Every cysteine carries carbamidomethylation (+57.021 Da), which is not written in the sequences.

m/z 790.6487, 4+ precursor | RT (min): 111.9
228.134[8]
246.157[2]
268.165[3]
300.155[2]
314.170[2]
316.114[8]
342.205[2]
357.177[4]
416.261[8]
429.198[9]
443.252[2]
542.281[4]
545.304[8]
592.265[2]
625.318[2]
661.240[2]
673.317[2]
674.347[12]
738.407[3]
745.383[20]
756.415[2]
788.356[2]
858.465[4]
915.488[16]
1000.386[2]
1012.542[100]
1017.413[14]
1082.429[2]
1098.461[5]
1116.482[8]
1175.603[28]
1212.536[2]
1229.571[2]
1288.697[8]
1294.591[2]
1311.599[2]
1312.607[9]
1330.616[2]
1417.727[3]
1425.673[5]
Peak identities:
246.16,y2 +AR
416.26,y4 +GL
545.30,y5 +E
674.35,y6 +E
745.38,y7 +A
858.47,y8 +L
915.49,y9 +G
1012.54,y10 +P
1175.60,y11 +Y
1288.70,y12 +I
1417.73,y13 +E
228.13,b2 +NL
357.18,b3 +E
673.32,b6 +TNT
1017.41,b9 +DND
1116.48,b10 +V
1229.57,b11 +L
1330.62,b12 +T
1000.39,b9-NH3
1098.46,b10-H2O
1212.54,b11-NH3
1312.61,b12-H2O
1425.67,b13-H2O
268.17,int PGL
300.16,int LDA
314.17,int AEI
316.11,int DAE
342.21,int ILD
429.20,int LDAE
443.25,int TILD
Candidate sequences:
#1 NLETNTDNDVLTILDAEIYPGLAEEGLAR - 99%
Chemical formula: C136H219N35O51 | Theoretical neutral mass: 3158.5619 Da | Matched intensity: 93% | Backbone bonds with an ion: 18 of 28 | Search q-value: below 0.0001 | Order not shown by the fragments: N1-L2, T4-T6, D7-D9, I13-A16, G26-L27, A28-R29

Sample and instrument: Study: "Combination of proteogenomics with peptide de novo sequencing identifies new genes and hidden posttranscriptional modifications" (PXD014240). Sample species: Sordaria macrospora. Sample conditions: strain: R19027 (wild type); genotype: wild type; genome: PRJNA391581; material: mycelium; time: 7 days; medium: BMM liquid medium; method: trypsin digestion, pH 8. The proteins had been digested by trypsin.